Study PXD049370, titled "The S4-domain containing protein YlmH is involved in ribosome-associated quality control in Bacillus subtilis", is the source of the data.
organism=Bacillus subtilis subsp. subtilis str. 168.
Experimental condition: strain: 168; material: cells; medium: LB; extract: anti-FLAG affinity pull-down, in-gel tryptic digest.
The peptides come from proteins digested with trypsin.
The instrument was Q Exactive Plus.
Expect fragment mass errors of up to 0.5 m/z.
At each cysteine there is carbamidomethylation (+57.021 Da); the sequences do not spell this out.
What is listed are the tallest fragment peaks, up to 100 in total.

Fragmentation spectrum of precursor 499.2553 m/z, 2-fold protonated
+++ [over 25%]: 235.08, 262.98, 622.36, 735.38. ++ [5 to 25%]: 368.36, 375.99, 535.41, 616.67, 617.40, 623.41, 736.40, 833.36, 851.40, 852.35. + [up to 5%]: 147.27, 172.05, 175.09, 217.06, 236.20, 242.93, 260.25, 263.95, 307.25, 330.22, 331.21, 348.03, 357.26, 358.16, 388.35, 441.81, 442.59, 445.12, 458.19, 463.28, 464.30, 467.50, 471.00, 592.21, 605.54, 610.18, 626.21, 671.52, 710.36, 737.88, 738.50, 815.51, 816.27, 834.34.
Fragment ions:
* 260.25 = y2
* 388.35 = y3
* 535.41 = y4
* 622.36 = y5
* 735.38 = y6
* 368.36 = y6(2+)
* 262.98 = b2
* 375.99 = b3
* 463.28 = b4
* 610.18 = b5
* 851.40 = b7
* 358.16 = b3-18
* 833.36 = b7-18
* 235.08 = a2
* 348.03 = a3
* 464.30 = b4+i
* 623.41 = y5+i
* 736.40 = y6+i
* 852.35 = b7+i
Best hit: DFISM(ox)QLK (confident, 99%)
Mods: oxidation on M5 | Molecular formula: C44H72N10O14S | Calculated mass: 996.4950 Da | Matched intensity: 85% | Cleavages seen: 6 of 7 | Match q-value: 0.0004 | Species: Bacillus subtilis